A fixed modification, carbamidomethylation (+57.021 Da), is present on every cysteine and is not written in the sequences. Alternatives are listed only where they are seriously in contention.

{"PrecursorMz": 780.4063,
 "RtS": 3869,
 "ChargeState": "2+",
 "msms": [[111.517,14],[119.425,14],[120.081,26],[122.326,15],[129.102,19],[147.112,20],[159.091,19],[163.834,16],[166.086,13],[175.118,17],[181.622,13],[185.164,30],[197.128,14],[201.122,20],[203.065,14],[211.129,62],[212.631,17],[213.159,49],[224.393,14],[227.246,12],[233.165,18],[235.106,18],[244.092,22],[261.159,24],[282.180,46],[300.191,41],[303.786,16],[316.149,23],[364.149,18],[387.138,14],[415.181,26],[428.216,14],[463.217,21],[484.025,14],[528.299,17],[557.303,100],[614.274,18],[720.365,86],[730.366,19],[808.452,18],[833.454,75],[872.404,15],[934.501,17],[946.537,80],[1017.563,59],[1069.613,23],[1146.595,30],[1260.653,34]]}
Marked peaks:
- y1+, 175.12
- y5+, 557.30
- y6+, 720.37
- y7+, 833.45
- y8+, 946.54
- y9+, 1017.56
- y11+, 1260.65
- b4+, 415.18
- b6+, 614.27
- internal IDQA, 428.22
Candidate: ADIDQALLYPVEGR
Probability correct: 99%
Modifications: none
Cleavages seen: 8 of 13
From protein: Short-chain collagen C4-like (LOC116304598, A0A6P8ISP9)
Residues: 240-253

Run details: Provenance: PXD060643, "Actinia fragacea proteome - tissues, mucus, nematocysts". Taxonomy: Actinia fragacea. Conditions of this sample: material: nematocysts; extract: SDT buffer protein extract, trypsin digest. The sample was digested using trypsin. Measured on Q Exactive HF.